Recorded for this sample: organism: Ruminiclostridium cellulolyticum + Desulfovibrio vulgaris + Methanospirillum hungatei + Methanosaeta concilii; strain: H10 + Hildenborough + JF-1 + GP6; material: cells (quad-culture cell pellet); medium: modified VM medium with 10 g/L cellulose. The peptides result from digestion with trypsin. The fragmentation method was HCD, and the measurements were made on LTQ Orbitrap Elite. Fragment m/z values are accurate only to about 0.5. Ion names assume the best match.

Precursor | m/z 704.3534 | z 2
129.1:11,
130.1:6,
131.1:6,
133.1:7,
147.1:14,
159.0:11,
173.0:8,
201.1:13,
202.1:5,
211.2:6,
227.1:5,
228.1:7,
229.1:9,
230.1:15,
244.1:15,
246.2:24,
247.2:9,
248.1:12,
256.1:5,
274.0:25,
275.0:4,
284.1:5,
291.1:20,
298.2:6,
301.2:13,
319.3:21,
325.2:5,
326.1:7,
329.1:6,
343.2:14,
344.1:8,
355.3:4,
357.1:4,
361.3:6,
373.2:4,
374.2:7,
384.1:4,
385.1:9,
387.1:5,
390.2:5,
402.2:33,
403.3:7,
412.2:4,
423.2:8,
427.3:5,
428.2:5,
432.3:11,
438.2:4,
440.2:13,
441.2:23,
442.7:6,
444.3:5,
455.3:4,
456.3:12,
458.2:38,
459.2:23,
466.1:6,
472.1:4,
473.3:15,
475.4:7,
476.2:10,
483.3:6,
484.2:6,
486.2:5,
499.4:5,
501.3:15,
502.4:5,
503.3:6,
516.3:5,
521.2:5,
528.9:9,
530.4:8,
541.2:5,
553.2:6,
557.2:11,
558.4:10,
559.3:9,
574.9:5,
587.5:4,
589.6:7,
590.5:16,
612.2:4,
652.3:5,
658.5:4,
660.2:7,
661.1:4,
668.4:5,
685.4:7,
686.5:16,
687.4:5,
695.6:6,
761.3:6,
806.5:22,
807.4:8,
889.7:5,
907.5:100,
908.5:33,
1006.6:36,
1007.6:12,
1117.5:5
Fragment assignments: 147.1 = y1 +K; 248.1 = y2 +T; 319.3 = y3 +A; 432.3 = y4 +I; 503.3 = y5 +A; 590.5 = y6 +S; 806.5 = y8 +TD; 907.5 = y9 +T; 1006.6 = y10 +V; 159.0 = b2 +TG; 274.0 = b3 +D; 402.2 = b4 +Q; 501.3 = b5 +V; 129.1 = y1-H2O; 230.1 = y2-H2O; 301.2 = y3-H2O; 256.1 = b3-H2O; 385.1 = b4-NH3; 483.3 = b5-H2O; 685.4 = b7-H2O; 131.1 = a2; 246.2 = a3; 374.2 = a4; 473.3 = a5; 403.3 = b4 13C; 502.4 = b5 13C; 807.4 = y8 13C; 908.5 = y9 13C; 1007.6 = y10 13C
Putative IDs:
* TGDQVTTDSAIATK | 99%
Monoisotopic mass: 1406.6889 Da | Explained intensity: 48% | Source protein: Isocitrate dehydrogenase [NADP] (Ccel_2576, B8I6R2) | Residues: 52-65 | Taxon: Ruminiclostridium cellulolyticum | Neutral mass: 1406.692 Da